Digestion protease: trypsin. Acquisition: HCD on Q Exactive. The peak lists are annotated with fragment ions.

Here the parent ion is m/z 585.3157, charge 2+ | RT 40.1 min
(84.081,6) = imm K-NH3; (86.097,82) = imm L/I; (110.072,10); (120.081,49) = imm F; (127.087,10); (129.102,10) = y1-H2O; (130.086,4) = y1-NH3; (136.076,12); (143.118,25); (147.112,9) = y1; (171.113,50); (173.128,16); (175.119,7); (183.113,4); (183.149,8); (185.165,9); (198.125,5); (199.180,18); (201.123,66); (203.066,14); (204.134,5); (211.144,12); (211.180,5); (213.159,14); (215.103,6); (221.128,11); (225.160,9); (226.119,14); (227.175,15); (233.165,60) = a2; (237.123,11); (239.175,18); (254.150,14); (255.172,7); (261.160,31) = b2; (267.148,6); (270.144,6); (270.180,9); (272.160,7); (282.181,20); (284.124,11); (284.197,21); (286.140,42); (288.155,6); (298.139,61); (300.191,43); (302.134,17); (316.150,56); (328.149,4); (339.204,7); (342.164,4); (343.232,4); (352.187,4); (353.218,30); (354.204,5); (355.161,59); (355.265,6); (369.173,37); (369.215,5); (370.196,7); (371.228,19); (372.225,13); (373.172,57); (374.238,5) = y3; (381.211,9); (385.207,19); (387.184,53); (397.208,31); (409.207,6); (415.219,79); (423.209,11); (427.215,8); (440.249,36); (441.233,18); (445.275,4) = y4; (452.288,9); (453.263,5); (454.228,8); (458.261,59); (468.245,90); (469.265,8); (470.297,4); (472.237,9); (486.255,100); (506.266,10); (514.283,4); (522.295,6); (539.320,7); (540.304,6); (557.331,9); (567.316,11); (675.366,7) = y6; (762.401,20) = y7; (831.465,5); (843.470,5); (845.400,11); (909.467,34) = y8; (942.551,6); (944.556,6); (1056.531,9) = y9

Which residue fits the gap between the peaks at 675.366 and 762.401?
The gap amounts to 87.035; the matching residue is serine (S) at residue mass 87.032.

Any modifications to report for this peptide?
No modification to report.

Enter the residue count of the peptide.
10 residues in total.

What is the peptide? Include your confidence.
IFFSTEANIK 0.99

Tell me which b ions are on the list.
b2.

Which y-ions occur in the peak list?
y1, y3, y4, y6, y7, y8 and y9.

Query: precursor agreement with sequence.
Theoretical m/z = 585.3137, thus error = +3.4 ppm.

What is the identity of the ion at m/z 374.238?
Peak at m/z 374.238, assigned y3: the last 3 residues (NIK), charge 1+.